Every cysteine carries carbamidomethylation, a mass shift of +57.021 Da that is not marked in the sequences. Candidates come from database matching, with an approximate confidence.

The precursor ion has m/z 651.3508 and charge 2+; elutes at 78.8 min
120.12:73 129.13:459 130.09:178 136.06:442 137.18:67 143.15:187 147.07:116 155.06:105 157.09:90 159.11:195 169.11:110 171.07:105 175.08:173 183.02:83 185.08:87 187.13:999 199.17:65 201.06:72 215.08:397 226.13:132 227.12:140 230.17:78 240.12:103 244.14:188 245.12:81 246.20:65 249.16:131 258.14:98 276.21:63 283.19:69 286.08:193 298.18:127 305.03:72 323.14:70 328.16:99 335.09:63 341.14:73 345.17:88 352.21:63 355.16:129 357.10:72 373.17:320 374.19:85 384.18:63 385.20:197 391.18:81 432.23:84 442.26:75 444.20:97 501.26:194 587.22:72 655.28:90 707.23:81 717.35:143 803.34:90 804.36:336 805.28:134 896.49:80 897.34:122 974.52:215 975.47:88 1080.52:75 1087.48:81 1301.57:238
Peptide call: DVLGISTDKPEK
Conf.: 0.99
Explained intensity: 46%; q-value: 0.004; Protein match: Putative peroxiredoxin bcp (bcp, P0AE54); Neutral mass: 1300.687 Da; Cleavage: one end was not made by the enzyme
Marked peaks: 129.13 y1-H2O | 147.07 y1 | 187.13 a2 | 215.08 b2 | 258.14 y2-H2O | 276.21 y2 | 328.16 b3 | 355.16 y3-H2O | 357.10 a4 | 373.17 y3 | 374.19 y3 isotope | 385.20 b4 | 501.26 y4 | 717.35 y6 | 804.36 y7 | 805.28 y7 isotope | 974.52 y9 | 975.47 y9 isotope | 1087.48 y10

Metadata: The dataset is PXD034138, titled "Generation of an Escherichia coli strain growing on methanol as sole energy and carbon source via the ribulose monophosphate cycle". The origin of the sample is Escherichia coli. The peptides result from digestion with trypsin. The data come from Orbitrap Fusion Lumos. Fragment masses are of low resolution, good to about 0.5 m/z.